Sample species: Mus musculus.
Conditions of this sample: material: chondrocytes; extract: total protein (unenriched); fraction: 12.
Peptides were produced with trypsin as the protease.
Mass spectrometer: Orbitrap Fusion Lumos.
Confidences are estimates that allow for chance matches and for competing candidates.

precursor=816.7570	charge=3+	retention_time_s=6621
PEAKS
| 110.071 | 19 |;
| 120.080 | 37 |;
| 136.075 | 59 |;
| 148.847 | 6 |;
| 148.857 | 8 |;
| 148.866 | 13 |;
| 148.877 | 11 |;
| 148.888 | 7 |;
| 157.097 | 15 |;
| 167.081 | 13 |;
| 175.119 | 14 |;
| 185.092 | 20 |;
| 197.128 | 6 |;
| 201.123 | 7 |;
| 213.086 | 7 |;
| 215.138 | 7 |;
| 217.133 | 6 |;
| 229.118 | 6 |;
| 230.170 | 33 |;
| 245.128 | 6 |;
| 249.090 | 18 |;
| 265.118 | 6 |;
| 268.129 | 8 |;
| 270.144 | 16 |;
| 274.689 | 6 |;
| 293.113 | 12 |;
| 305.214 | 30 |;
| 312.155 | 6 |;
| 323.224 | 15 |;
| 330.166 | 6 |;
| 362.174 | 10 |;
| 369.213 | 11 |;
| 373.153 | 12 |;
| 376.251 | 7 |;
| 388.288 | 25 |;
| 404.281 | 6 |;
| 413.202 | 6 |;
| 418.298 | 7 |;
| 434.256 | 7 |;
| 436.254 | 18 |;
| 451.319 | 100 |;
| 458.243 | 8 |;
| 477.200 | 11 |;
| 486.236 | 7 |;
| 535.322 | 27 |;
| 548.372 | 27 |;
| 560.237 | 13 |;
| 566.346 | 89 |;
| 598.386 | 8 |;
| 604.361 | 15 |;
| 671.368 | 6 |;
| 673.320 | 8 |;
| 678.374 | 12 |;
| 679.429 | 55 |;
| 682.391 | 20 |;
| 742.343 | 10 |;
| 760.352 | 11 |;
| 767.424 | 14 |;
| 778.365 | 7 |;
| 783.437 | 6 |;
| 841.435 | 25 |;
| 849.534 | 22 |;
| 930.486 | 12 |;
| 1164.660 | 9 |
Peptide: M(+15.99)TLDTLSIYETPSMGLLDK(+304.21) - high
Modified residues: oxidation on M1 and a TMTpro tag on K19
Precursor mass error: -0.3 ppm
Explained intensity: 47%
Bond coverage: 9 of 18
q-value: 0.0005
Protein's organism: Mus musculus
Residues the ladder does not order: M1-T2, T5-S7, I8-T11, P12-M14, G15-L16
What each peak is: 451.319 is y1; 566.346 is y2; 679.429 is y3; 849.534 is y5; 1164.660 is y8; 249.090 is b2; 362.174 is b3; 477.200 is b4; 778.365 is b7; 185.092 is b2-CH4SO; 413.202 is b4-CH4SO; 560.237 is b5-H2O; 673.320 is b6-H2O; 760.352 is b7-H2O; 312.155 is internal TLD-H2O; 330.166 is internal TLD; 373.153 is internal PSMG; 486.236 is internal PSMGL; 136.075 is Imm-Y; 305.214 is tag ion